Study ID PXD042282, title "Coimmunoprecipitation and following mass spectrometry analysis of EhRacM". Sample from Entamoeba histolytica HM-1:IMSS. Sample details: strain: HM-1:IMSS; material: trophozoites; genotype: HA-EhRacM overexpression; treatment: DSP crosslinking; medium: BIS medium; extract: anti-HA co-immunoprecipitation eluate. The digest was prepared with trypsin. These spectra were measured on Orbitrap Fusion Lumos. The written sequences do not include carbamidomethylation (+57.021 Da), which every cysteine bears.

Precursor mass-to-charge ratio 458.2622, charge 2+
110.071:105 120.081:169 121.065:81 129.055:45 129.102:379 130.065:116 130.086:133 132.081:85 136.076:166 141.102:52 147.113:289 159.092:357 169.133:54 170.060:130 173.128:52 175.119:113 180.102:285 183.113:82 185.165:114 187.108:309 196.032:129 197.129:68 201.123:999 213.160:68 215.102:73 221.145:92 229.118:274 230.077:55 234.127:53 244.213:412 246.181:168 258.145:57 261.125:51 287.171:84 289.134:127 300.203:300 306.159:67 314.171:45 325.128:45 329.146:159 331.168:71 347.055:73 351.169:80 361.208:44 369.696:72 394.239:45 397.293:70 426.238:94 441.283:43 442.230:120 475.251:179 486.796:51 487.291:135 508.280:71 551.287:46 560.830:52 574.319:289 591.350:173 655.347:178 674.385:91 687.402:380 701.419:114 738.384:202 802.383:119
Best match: DLLVNDVK
P(correct): 99%
Calculated monoisotopic mass: 914.5073 Da; Intensity explained: 37%; Bond coverage: 6 of 7; Species: Entamoeba histolytica; Residues the ladder does not order: D1-L2
Ion assignments: a2 = 201.123, y6 = 687.402, y1-H2O = 129.102, y5 = 574.319, y1 = 147.113, b2 = 229.118, y4 = 475.251, y2 = 246.181, int(VND) = 329.146, y1-NH3 = 130.086, int(LVND) = 442.230, y3 = 361.208